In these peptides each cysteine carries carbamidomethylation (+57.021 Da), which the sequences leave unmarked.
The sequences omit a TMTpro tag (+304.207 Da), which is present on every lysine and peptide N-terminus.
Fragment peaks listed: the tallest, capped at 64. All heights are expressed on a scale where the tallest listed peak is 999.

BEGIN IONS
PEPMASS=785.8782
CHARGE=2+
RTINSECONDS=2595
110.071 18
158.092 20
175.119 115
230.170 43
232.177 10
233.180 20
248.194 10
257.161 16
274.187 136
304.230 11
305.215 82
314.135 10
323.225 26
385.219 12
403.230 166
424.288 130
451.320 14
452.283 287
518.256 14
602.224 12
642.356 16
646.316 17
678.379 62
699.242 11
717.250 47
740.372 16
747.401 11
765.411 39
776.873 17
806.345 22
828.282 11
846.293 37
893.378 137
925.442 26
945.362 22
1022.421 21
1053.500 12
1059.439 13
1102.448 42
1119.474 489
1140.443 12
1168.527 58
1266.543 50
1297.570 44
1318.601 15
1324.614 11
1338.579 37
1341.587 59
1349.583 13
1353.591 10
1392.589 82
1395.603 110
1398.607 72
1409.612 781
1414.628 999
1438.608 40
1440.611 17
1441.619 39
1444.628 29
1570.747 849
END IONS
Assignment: FPESCQDEVR
Confidence: high, 99%
Modifications: only the fixed ones
Molecular formula: C60[13C]7H104N16[15N]2O23S
Precursor neutral mass: 1569.742 Da
Order taken from the database: none
Ion assignments: 175.119 [y1+] | 274.187 [y2+] | 403.230 [y3+] | 518.256 [y4+] | 646.316 [y5+] | 806.345 [y6+] | 893.378 [y7+] | 1022.421 [y8+] | 1119.474 [y9+] | 452.283 [b1+] | 678.379 [b3+] | 765.411 [b4+] | 925.442 [b5+] | 1053.500 [b6+] | 1168.527 [b7+] | 1297.570 [b8+] | 158.092 [y1-NH3+] | 257.161 [y2-NH3+] | 385.219 [y3-H2O+] | 1102.448 [y9-NH3+] | 747.401 [b4-H2O+] | 424.288 [a1+] | 776.873 [precursor-H2O++] | 1570.747 [precursor+] | 314.135 [internal PES] | 602.224 [internal PESCQ] | 717.250 [internal PESCQD] | 305.215 [tag ion]

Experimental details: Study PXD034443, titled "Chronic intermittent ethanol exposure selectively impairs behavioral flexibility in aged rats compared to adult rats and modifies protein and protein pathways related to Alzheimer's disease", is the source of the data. Organism(s): Rattus norvegicus. Recorded for this sample: material: hippocampus; time: young adult (8 weeks old at start); tmt mix: ethanol gavage and water gavage rats; fraction: 14. The digest was prepared with trypsin. Instrument | Q Exactive HF.